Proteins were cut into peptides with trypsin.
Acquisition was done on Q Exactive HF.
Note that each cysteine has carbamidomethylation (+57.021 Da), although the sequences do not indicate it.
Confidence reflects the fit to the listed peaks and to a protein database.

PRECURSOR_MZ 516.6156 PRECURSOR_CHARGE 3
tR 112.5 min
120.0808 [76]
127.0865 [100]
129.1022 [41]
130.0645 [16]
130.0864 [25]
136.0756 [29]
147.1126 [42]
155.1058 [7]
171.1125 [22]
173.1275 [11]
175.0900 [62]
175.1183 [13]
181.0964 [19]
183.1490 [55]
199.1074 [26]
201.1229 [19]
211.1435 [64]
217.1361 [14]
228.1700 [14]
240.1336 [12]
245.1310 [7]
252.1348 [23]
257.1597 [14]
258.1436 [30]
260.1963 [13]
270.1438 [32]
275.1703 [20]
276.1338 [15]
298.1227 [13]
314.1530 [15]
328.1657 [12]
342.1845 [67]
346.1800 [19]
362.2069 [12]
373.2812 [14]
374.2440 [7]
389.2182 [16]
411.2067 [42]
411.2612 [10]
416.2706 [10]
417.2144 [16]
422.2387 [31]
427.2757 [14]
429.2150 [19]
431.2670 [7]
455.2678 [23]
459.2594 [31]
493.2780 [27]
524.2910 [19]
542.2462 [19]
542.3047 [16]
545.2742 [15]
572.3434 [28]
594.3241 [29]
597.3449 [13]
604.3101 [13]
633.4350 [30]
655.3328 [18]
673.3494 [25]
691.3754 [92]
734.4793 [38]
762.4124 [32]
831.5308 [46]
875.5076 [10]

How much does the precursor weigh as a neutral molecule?
A neutral mass of 1546.825 Da follows from (m/z − 1.00728) × 3.

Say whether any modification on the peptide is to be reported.
None.

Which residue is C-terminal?
It is lysine (K).

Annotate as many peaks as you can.
ion	m/z
y(1)	147.11
y(2)	275.17
y(3)	422.24
y(4)	493.28
y(5)	594.32
y(6)	691.38
y(7)	762.41
b(2)	201.12
b(4)	429.22
b(5)	542.30
y(1)-H2O	129.10
y(1)-NH3	130.09
y(2)-H2O	257.16
y(2)-NH3	258.14
b(3)-H2O	314.15
b(4)-H2O	411.21
b(5)-H2O	524.29
b(6)-H2O	655.33
a(2)	173.13
int APT-H2O	252.13
int APT	270.14
int MPI	342.18
int PTAF	417.21
int PIMI	455.27
int PTAFQ	545.27
imm. F	120.08

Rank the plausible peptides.
ISMPIMIAPTAFQK
Match probability: 0.99
Alternative assignments: none close

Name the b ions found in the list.
b2, b4 and b5.

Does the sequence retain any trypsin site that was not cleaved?
None were missed.

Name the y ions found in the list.
y1, y2, y3, y4, y5, y6 and y7.